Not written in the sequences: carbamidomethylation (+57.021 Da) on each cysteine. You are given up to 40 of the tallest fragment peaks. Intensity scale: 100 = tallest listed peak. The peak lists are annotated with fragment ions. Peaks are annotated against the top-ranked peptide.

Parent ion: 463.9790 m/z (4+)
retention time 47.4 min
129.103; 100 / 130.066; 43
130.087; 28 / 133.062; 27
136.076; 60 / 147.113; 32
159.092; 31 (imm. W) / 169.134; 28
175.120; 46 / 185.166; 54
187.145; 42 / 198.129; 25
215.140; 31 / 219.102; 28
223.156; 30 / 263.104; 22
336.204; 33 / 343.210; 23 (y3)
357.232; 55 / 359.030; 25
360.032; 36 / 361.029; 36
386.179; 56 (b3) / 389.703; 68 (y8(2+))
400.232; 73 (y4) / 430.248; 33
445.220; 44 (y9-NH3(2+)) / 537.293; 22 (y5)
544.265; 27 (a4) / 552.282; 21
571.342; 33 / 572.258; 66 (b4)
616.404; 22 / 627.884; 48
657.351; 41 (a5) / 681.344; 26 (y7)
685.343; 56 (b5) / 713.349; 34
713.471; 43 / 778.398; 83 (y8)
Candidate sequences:
1. NRDWLFDQPGSHGPGR(+14.02)	medium
Observed mass: 1851.887 Da

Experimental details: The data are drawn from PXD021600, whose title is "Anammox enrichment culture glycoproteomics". The study's record names Candidatus Kuenenia stuttgartensis and Candidatus Brocadia sapporoensis. Conditions of this sample: material: enrichment culture biomass. Peptides were produced with trypsin as the protease. Spectra were recorded on Q Exactive using HCD fragmentation.